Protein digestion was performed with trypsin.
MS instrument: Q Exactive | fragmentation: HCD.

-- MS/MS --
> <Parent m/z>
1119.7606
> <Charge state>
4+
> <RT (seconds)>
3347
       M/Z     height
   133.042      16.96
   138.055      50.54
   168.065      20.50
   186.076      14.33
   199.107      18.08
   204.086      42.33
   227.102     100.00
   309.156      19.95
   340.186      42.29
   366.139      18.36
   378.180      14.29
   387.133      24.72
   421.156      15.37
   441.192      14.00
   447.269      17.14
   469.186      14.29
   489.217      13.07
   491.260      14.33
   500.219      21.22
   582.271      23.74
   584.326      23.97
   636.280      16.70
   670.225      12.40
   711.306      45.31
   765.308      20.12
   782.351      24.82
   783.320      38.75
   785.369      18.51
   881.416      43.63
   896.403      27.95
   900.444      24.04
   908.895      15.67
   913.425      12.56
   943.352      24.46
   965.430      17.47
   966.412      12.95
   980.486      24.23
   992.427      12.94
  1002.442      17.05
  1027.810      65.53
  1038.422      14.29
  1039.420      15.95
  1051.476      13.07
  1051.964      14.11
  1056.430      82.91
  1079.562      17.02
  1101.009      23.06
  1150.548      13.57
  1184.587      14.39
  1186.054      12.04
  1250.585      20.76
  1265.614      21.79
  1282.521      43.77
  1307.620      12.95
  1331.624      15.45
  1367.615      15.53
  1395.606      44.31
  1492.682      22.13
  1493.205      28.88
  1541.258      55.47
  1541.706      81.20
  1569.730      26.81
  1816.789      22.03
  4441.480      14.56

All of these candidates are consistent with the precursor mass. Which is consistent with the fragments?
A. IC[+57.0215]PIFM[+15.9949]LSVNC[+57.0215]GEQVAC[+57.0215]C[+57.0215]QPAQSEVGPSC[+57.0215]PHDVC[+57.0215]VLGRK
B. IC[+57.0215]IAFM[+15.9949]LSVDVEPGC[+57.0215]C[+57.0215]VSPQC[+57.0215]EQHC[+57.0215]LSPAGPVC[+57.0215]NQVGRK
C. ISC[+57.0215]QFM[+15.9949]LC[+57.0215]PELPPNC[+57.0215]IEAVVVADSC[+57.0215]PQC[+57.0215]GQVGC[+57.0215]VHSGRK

Best fit: C
Matching b and y ions: 0 for A, 2 for B and 23 for C.

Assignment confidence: confident, 99%
Fragment annotation: y_4 (447.27) | y_5 (584.33) | y_8 (900.44) | y_11 (1184.59) | y_14 (1569.73) | y_14²⁺ (785.37) | y_16 (1816.79) | y_16²⁺ (908.90) | y_17²⁺ (966.41) | y_19²⁺ (1051.48) | y_20²⁺ (1101.01) | y_21²⁺ (1150.55) | y_22²⁺ (1186.05) | y_23²⁺ (1250.59) | y_28³⁺ (1027.81) | b_4 (489.22) | b_5 (636.28) | b_6 (783.32) | b_7 (896.40) | b_8 (1056.43) | b_10 (1282.52) | b_11 (1395.61) | b_12 (1492.68) | y_9-H2O²⁺ (491.26) | b_6-H2O (765.31) | b_8-CH4SO (992.43) | b_8-H2O (1038.42) | b_8-NH3 (1039.42) | a_11 (1367.62) | PE-CO internal (199.11) | PE internal (227.10) | PPN internal (309.16) | PEL internal (340.19) | C[+57.0215]PE internal (387.13) | M[+15.9949]LC[+57.0215] internal (421.16) | PPNC[+57.0215] internal (469.19) | LC[+57.0215]PE internal (500.22) | PPNC[+57.0215]I internal (582.27) | C(cam) immonium (133.04)